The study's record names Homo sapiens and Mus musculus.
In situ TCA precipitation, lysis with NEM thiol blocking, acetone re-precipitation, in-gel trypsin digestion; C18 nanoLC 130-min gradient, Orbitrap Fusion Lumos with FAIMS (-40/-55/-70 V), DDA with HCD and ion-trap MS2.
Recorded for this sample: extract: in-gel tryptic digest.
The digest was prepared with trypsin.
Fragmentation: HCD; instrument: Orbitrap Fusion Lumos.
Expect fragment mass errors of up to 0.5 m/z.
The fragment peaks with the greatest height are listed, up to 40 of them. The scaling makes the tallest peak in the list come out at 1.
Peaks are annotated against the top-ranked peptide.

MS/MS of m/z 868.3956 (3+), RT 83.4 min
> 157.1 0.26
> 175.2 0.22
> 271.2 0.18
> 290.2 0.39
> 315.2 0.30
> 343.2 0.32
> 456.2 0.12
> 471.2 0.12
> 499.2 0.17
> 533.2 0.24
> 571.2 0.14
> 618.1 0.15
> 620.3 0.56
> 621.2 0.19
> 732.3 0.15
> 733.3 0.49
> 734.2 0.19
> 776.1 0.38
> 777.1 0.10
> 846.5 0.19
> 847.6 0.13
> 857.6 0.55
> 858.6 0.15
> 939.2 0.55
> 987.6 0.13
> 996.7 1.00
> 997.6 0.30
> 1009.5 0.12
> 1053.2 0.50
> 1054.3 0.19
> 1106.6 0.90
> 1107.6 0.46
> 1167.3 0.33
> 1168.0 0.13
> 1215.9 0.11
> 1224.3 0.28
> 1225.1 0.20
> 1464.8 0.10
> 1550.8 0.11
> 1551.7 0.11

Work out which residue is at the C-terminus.
Arginine [R].

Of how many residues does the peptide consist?
Number of residues: 23.

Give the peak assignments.
- b2, 157.1
- y1, 175.2
- b3, 271.2
- y2, 290.2
- a4, 471.2
- b4, 499.2
- y5, 533.2
- y11^2, 618.1
- y6, 620.3
- y6 iso1, 621.2
- y14^2, 732.3
- y7, 733.3
- y7 iso1, 734.2
- y15^2, 776.1
- y8, 846.5
- y8 iso1, 847.6
- y16^2, 857.6
- y17^2, 939.2
- y18-H2O^2, 987.6
- y18^2, 996.7
- y9, 1009.5
- y19^2, 1053.2
- y10, 1106.6
- y10 iso1, 1107.6
- y20^2, 1167.3
- y21^2, 1224.3
- y15, 1550.8
- y15 iso1, 1551.7

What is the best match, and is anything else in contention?
GVNC[+125.0477]IDYYSGGDKPYLISGADDR
Confidence: secure, 99%

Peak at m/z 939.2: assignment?
m/z 939.2, ion y17^2, the last 17 residues (YYSGGDKPYLISGADDR), charge 2+.

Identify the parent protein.
Coatomer subunit beta' (COPB2, P35606, Homo sapiens), residues 187 to 209 (shared; other genes: 1).